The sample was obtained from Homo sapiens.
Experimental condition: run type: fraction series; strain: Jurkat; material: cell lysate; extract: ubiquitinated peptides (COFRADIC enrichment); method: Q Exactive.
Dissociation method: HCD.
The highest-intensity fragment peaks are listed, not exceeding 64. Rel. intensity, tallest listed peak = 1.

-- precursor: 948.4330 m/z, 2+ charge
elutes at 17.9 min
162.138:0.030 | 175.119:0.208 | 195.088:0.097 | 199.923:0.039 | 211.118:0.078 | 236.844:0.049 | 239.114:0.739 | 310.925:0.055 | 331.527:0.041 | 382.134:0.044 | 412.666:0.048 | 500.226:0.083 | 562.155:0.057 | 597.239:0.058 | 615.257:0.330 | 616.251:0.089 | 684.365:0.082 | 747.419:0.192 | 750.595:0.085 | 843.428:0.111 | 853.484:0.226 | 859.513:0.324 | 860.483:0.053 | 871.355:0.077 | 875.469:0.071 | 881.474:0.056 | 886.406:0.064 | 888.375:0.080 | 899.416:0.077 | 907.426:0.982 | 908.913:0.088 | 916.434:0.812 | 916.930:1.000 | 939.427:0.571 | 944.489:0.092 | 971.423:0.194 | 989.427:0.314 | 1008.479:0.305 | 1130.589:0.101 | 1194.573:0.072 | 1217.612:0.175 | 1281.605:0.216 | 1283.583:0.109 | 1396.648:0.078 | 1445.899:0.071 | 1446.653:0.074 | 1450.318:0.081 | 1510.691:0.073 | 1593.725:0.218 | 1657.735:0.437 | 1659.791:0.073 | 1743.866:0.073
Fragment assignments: 175.119 (y1 +R); 907.426 (y8); 1008.479 (y9 +T); 1194.573 (y11 +SV); 1281.605 (y12 +S); 1396.648 (y13 +D); 1510.691 (y14 +N); 1657.735 (y15 +F); 239.114 (b2 +HT); 500.226 (b4 +FN); 615.257 (b5 +D); 888.375 (b8 +SSV); 989.427 (b9 +T); 843.428 (y8-CH4SO); 1217.612 (y12-CH4SO); 597.239 (b5-H2O); 871.355 (b8-NH3); 971.423 (b9-H2O); 211.118 (a2); 916.434 (prec-CH4SO^2+); 939.427 (prec-H2O^2+); 916.930 (prec-CH4SO^2+ isotope)
Likeliest peptide: HTFNDSSVTPM(+15.99)SSSQVR
How sure: high, 99%
Other candidates: none
Modifications: oxidation on M11; Calculated mass: 1894.8479 Da; Intensity explained: 72%; Bonds covered: 8 of 16; Source protein: Ubiquitin carboxyl-terminal hydrolase 2 (USP2, O75604); Precursor neutral mass: 1894.851 Da